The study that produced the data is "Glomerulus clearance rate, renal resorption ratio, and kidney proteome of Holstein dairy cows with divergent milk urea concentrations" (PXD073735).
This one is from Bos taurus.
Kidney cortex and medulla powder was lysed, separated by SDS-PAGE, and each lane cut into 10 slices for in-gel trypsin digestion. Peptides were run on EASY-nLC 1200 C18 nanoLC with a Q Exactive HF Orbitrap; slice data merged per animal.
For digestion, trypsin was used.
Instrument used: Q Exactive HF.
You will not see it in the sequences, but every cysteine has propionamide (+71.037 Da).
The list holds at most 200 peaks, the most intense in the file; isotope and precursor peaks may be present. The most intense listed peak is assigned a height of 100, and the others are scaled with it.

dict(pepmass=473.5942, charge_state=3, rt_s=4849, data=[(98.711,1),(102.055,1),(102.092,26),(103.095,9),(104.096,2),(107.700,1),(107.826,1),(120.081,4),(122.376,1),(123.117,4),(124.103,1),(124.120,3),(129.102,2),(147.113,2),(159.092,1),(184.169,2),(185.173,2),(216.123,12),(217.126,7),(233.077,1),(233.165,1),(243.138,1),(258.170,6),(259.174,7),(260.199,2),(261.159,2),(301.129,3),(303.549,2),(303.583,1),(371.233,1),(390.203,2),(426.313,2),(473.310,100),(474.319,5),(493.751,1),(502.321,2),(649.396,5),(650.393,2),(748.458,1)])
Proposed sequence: WNLQEVFLELK
ID confidence: high, 99%
Modifications: none
Elemental formula: C68H103N15O18
Precursor mass error: +0.2 ppm
Matched intensity: 12%
Bonds covered: 6 of 10
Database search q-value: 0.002
Organism: Bos taurus
Fragment assignments: y1 (147.113) | y2 (260.199) | y4 (502.321) | y5 (649.396) | y6 (748.458) | b2 (301.129) | y1-18 (129.102) | y3-18 (371.233) | int FLE (390.203) | imm(E) (102.055) | imm(F) (120.081) | imm(W) (159.092)